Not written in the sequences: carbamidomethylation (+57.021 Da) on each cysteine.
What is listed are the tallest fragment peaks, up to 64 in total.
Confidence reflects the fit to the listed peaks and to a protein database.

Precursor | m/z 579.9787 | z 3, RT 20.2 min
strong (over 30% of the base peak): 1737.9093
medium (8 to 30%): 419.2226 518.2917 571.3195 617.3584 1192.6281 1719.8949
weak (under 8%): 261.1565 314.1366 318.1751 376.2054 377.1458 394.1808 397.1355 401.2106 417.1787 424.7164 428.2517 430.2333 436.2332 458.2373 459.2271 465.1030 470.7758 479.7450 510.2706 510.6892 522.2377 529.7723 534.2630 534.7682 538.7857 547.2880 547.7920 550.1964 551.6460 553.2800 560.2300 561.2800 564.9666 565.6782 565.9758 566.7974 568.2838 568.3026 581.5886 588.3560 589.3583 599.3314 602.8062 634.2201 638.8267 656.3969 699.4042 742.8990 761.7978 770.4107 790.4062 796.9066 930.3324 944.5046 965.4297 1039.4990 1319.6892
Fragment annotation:
ion	m/z
y2 +NK	261.1565
y3 +G	318.1751
y4 +T	419.2226
y5 +V	518.2917
y6 +V	617.3584
y10	1039.4990
b4	458.2373
b5 +L	571.3195
b6 +K	699.4042
b8^2 +GD	436.2332
b9^2 +S	479.7450
b10^2 +Y	561.2800
b12 +VV	1319.6892
y4-H2O	401.2106
p	1737.9093
int ELKG	428.2517
Ranking:
* TRAELKGDSYVVTGNK (confidence 0.99)
PTMs: none
Formula: C74H124N22O26
Theoretical neutral mass: 1736.9057 Da
Precursor mass error: +4.9 ppm
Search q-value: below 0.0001
From protein: Acyl-CoA dehydrogenase (CCNA_03184, A0A0H3CAZ0)
Taxon: Caulobacter vibrioides

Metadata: Organism of origin: Caulobacter vibrioides NA1000. Experimental condition: strain: NA1000; material: whole cells. Proteins were proteolysed with trypsin. The instrument in this experiment was timsTOF Pro.